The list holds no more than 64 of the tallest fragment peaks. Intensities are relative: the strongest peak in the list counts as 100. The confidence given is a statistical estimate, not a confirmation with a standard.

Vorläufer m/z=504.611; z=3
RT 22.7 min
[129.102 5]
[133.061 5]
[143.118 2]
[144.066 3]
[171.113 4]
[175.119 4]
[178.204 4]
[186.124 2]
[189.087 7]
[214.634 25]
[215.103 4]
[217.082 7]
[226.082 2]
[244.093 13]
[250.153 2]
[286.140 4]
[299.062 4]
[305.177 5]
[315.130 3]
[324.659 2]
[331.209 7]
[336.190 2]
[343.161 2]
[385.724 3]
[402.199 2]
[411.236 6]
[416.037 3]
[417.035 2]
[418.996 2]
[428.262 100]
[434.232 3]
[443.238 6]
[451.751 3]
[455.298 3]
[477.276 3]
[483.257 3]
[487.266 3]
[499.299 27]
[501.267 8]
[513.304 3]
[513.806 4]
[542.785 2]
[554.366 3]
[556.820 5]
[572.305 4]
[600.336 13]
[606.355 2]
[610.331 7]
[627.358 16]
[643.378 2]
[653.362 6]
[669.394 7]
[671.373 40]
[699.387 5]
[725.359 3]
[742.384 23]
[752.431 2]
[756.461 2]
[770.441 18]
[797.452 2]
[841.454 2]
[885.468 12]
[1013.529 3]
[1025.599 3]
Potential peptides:
1. DTGKVVAVDQAPGVR [0.99]
Monoisotopic mass: 1510.8104 Da; Intensity explained: 82%; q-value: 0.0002; Measured neutral mass: 1510.811 Da; Order taken from the database: D1-T2, G3-K4, G13-V14
Fragment matches:
143.118 → int(VA-CO)
171.113 → int(VA)
175.119 → y1
186.124 → int(GK)
189.087 → a2
214.634 → y4²⁺
215.103 → int(VD)
217.082 → b2
244.093 → int(DQ)
250.153 → y5²⁺
286.140 → int(AVD)
315.130 → int(DQA)
331.209 → y3
336.190 → b7²⁺
343.161 → int(VDQ)
385.724 → b8²⁺
402.199 → b4
411.236 → y4-NH3
428.262 → y4
434.232 → b9-H2O²⁺
443.238 → b9²⁺
483.257 → b5-H2O
499.299 → y5
501.267 → b5
542.785 → b11²⁺
600.336 → b6
610.331 → y6-NH3
627.358 → y6
643.378 → a7
653.362 → b7-H2O
671.373 → b7
725.359 → y7-NH3
742.384 → y7
752.431 → b8-H2O
770.441 → b8
841.454 → y8
885.468 → b9
1013.529 → b10

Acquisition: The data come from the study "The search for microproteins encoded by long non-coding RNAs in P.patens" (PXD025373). Organism(s): Physcomitrium patens. Sample details: material: gametophore; extract: endogenous peptides. The peptides were not produced by a protease digestion step. Setup: Q Exactive HF, HCD.